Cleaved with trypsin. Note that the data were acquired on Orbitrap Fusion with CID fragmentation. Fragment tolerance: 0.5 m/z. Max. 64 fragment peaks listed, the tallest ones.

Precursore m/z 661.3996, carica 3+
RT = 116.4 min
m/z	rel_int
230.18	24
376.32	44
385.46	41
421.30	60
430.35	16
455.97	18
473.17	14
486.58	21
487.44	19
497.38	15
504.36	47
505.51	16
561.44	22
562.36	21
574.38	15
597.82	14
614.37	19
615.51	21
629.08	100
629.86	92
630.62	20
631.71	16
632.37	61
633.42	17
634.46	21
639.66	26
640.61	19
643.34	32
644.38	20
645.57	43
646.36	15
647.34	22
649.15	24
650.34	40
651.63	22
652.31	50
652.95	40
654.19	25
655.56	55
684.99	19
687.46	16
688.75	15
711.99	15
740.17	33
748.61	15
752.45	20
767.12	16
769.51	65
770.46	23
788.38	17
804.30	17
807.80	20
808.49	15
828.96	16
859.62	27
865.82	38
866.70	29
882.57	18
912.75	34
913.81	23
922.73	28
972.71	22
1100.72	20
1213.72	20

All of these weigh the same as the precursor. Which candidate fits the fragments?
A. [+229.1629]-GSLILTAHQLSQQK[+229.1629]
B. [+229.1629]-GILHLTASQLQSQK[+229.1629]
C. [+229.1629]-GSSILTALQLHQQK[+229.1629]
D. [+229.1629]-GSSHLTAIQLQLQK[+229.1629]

Option C. Matched fragment ions of the b and y series: 7 for A, 6 for B, 17 for C and 6 for D.

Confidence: almost certain, 99%
What each peak is: 376.32 (y1 +K[+229.1629]); 504.36 (y2 +Q); 632.37 (y3 +Q); 769.51 (y4 +H); 385.46 (y4(2+)); 882.57 (y5 +L); 597.82 (y8(2+) +ALQ); 574.38 (b4); 687.46 (b5 +L); 788.38 (b6 +T); 859.62 (b7 +A); 430.35 (b7(2+)); 972.71 (b8 +L); 1100.72 (b9 +Q); 1213.72 (b10 +L); 740.17 (b12(2+) +HQ); 421.30 (b7-18(2+)); 752.45 (y4-17 or y11-18(2+)); 655.56 (precursor-18(3+)); 505.51 (y2 13C); 633.42 (y3 13C)